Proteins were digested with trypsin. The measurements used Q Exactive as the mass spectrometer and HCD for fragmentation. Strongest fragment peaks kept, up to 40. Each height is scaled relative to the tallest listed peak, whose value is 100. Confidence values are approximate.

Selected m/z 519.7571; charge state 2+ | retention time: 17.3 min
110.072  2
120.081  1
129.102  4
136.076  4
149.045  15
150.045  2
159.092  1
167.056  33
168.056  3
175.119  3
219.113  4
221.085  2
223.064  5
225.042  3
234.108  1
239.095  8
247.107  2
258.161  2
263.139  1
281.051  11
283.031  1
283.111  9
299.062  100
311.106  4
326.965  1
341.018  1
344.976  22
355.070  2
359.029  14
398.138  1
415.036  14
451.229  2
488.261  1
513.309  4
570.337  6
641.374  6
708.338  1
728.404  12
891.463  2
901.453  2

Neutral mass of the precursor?
1037.500 Da, obtained as 2 × (m/z − 1.00728).

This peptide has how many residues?
The peptide is 10 residues long.

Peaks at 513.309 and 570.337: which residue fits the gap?
The step is 57.028; glycine (G) has residue mass 57.021 and matches it.

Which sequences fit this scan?
- M[Oxidation]YSAGPAGIR - 0.99

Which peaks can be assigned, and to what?
136.076,immonium Y
175.119,y1
247.107,b2-CH4SO
283.111,a2
311.106,b2
398.138,b3
513.309,y5
570.337,y6
641.374,y7
728.404,y8
891.463,y9

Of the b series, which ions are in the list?
b2 and b3.

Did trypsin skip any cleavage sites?
The peptide contains none.

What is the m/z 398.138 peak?
The peak at m/z 398.138 belongs to b3, i.e. the first 3 residues (MYS), charge 1+.

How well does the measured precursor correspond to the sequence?
Expected m/z 519.7555; deviation +3.1 ppm.